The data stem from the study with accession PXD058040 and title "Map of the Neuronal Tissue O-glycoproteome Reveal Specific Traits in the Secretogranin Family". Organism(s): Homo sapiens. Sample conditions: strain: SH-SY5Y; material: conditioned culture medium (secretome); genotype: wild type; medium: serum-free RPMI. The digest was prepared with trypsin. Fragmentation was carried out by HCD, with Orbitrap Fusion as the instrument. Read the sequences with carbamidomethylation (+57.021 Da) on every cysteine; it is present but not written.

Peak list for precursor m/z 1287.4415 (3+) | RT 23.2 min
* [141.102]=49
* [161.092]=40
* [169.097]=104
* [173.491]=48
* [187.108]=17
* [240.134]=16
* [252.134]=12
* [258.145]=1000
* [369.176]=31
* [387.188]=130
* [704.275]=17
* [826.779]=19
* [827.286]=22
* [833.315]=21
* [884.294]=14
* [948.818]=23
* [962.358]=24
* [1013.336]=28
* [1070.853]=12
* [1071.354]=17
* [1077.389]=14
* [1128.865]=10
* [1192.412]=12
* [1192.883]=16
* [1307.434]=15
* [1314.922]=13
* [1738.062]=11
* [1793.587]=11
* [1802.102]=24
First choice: KEDSDEEEDDDSEEDEEDDEDEDEDEDEIEPAA (almost certain, 99%)
Modified residues: none
Calculated mass: 3859.3003 Da
Precursor error: +0.6 ppm
Share of listed intensity explained: 94%
Bonds covered: 17 of 32
Organism: Homo sapiens
Fragment annotation: 141.102 is internal-PA-CO, 161.092 is y2, 169.097 is internal-PA, 240.134 is b2-H2O, 258.145 is b2, 369.176 is y4-H2O, 387.188 is y4, 704.275 is b6, 826.779 is b14(2+), 827.286 is b14(2+) isotope, 833.315 is b7, 884.294 is b15(2+), 948.818 is b16(2+), 962.358 is b8, 1013.336 is b17(2+), 1070.853 is b18(2+), 1071.354 is b18(2+) isotope, 1077.389 is b9, 1192.412 is b10, 1192.883 is b20(2+), 1307.434 is b11, 1314.922 is b22(2+), 1793.587 is b30-NH3(2+), 1802.102 is b30(2+)